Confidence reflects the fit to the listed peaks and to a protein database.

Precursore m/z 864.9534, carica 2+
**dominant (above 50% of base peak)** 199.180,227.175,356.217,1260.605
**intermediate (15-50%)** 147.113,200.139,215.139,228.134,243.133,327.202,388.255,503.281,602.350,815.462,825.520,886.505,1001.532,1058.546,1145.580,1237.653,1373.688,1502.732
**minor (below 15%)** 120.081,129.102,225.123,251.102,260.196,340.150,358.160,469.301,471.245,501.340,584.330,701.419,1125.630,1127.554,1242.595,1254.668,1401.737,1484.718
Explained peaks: 147.113 -> y1, 260.196 -> y2, 388.255 -> y4, 503.281 -> y5, 602.350 -> y6, 701.419 -> y7, 815.462 -> y8, 886.505 -> y9, 1001.532 -> y10, 1058.546 -> y11, 1145.580 -> y12, 1260.605 -> y13, 1373.688 -> y14, 1502.732 -> y15, 227.175 -> b2, 356.217 -> b3, 469.301 -> b4, 584.330 -> b5, 1127.554 -> b11, 129.102 -> y1-H2O, 1242.595 -> y13-H2O, 1484.718 -> y15-H2O, 199.180 -> a2, 215.139 -> internal-LE-CO, 225.123 -> internal-LE-H2O, 243.133 -> internal-LE, 340.150 -> internal-ELD-H2O, 358.160 -> internal-ELD, 471.245 -> internal-LELD
Sequence: LLELDSGDANVVDGAIK (confidence 0.99)
Calculated mass: 1727.8941 Da
Explained intensity: 81%
Cleavages seen: 14 of 16
Taxon: Marchantia polymorpha
Order not fixed by the main ion series: G14-A15

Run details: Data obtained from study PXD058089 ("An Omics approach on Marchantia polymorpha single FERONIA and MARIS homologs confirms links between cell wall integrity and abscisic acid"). Sample: Marchantia polymorpha. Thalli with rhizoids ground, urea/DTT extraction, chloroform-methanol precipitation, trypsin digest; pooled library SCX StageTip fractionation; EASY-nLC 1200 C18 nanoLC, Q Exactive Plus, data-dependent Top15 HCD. Sample details: run type: fraction series; material: thallus with rhizoids; pooled conditions: Tak-1, Tak-2, Mpfer-1, Mpmri-1; extract: strong cation exchange fractionation; fraction: SCX fraction 5. The proteins underwent trypsin digestion. Recorded with HCD fragmentation (instrument: Q Exactive Plus).